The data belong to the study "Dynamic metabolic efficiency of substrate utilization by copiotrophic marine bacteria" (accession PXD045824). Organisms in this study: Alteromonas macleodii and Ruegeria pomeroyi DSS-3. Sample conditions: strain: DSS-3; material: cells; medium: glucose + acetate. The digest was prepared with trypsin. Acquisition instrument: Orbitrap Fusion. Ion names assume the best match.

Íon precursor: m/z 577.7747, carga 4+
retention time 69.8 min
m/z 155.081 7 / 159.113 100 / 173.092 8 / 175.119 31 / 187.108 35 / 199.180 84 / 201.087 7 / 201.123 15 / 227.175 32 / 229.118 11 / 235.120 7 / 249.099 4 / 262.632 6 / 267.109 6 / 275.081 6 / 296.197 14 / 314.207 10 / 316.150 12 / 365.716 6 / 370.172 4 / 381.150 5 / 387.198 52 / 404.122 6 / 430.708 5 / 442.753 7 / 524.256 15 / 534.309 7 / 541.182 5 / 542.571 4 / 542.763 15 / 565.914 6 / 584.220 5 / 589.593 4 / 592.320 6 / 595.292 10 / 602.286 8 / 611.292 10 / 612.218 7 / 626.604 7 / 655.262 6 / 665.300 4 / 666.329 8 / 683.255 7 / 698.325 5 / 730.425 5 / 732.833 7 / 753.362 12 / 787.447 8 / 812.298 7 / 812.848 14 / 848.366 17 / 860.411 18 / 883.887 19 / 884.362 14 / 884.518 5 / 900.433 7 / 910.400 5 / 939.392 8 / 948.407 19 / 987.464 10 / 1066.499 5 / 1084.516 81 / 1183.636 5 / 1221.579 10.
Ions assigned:
ion	m/z
y1+	175.119
y3+	387.198
y4+	524.256
y4++	262.632
y5+	595.292
y6+	666.329
y7+	753.362
y8+	900.433
y9+	987.464
y10+	1084.516
y10++	542.763
y11+	1221.579
y11++	611.292
y13++	732.833
y14++	812.848
y15++	848.366
y15+++	565.914
y16++	883.887
y16+++	589.593
y17++	948.407
b2+	227.175
b3+	314.207
y3-NH3+	370.172
y10-H2O+	1066.499
y11-H2O++	602.286
b3-H2O+	296.197
a2+	199.180
internal SV-CO	159.113
internal EA-CO	173.092
internal SV	187.108
internal EA	201.087
internal LS	201.123
internal VE	229.118
internal HP	235.120
internal EH-H2O	249.099
internal EH	267.109
internal C[+57.0215]N	275.081
internal SVE	316.150
internal NEH	381.150
internal C[+57.0215]NE	404.122
internal C[+57.0215]NEH	541.182
What it could be:
- LLSVEAAC[+57.0215]NEHPSFSAAHPDR, probability 99%
Elemental formula: C98H150N30O33S
Calculated mass: 2307.0702 Da
Intensity explained: 82%
Cleavages seen: 17 of 20
From protein: Maleylacetoacetate isomerase (hmgC, Q5LVM1)
Residues: 188-208
Neutral mass: 2307.070 Da
Stretches of unproven order: N9-E10, P19-D20